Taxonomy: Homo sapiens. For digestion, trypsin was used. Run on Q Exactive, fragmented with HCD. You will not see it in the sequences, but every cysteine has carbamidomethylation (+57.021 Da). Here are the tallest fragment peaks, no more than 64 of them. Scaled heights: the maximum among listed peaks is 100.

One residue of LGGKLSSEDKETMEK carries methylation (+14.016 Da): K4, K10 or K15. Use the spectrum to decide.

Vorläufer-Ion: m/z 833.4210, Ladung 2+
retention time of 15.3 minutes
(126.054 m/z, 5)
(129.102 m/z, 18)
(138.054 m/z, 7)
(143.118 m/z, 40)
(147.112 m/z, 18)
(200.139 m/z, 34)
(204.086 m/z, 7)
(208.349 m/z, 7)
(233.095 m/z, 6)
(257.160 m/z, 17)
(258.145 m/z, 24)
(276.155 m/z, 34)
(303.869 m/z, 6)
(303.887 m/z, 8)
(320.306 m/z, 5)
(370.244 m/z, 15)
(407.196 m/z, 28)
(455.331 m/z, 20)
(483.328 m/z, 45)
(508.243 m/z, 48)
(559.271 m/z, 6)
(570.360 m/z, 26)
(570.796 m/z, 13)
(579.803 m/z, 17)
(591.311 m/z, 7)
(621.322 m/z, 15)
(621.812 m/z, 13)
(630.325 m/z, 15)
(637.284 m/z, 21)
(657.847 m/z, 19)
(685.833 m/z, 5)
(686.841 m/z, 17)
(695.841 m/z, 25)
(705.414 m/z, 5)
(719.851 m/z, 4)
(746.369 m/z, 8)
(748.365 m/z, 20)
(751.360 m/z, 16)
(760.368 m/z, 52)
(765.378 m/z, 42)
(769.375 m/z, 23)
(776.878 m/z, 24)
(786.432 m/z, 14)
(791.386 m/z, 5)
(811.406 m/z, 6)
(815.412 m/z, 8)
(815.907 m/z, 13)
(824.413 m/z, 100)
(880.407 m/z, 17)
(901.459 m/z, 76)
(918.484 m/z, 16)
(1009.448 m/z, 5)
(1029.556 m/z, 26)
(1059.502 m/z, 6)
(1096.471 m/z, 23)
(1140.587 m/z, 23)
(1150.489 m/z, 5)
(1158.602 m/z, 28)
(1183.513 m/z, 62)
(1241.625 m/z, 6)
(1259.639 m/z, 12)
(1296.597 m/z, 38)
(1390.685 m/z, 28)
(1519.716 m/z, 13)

K4 accounts for b5 at 483.328, b9 at 901.459 and y10 at 1183.513, which K10 cannot do. Ion(s) b14(2+) at 760.368, b9 at 901.459 and y10 at 1183.513: match for K4, no match for K15. The modification lies on K4, hence LGGK[+14.0157]LSSEDKETMEK.

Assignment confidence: 90%
Labelled peaks:
  824.413 precursor-H2O(2+)
  901.459 b9
  1183.513 y10
  760.368 b14(2+)
  508.243 y4
  483.328 b5
  765.378 y6
  143.118 a2
  1296.597 y11
  200.139 a3
  276.155 y2
  407.196 y3
  1390.685 b13
  1158.602 b11
  570.360 b6
  1029.556 b10
  695.841 b13(2+)
  776.878 y14(2+)
  258.145 y2-H2O
  1140.587 b11-H2O
  1096.471 y9
  637.284 y5
  455.331 a5
  748.365 y13(2+)
  147.112 y1
  129.102 y1-H2O
  257.160 internal GGK[+14.0157]
  686.841 b13-H2O(2+)
  880.407 y7
  579.803 b11(2+)
  751.360 b14-H2O(2+)
  621.322 b12-H2O(2+)
  630.325 b12(2+)
  370.244 b4
  786.432 b8
  570.796 b11-H2O(2+)
  621.812 b12-NH3(2+)
  1519.716 b14
  1259.639 b12
  1241.625 b12-H2O
  233.095 internal TM
  1009.448 y8
  719.851 y12(2+)